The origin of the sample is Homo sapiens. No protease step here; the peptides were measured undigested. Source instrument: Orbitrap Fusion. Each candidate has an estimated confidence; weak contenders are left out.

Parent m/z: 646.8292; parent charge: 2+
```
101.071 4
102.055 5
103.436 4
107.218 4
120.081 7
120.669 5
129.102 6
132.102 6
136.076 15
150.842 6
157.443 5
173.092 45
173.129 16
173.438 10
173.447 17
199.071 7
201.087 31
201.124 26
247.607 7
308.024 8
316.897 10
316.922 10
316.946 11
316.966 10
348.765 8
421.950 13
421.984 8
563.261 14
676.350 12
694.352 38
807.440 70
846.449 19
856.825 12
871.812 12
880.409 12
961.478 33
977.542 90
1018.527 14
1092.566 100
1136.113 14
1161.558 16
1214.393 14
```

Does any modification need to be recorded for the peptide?
No, none to report.

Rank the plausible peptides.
{"AEDGLIRQYDL": "99%"}

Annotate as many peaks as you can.
101.071 -> Q immonium, 102.055 -> E immonium, 132.102 -> y_1, 136.076 -> Y immonium, 173.092 -> a_2, 201.087 -> b_2, 563.261 -> int(RQYD), 676.350 -> y_5-H2O, 694.352 -> y_5, 807.440 -> y_6, 977.542 -> y_8, 1092.566 -> y_9, 1161.558 -> b_10

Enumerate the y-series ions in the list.
y1, y5, y6, y8 and y9.

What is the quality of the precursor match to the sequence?
We calculate m/z 646.8277, so the error is +2.3 ppm.

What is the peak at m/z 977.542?
Peak at m/z 977.542, assigned y_8: the last 8 residues (GLIRQYDL), charge 1+.

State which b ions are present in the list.
b2 and b10.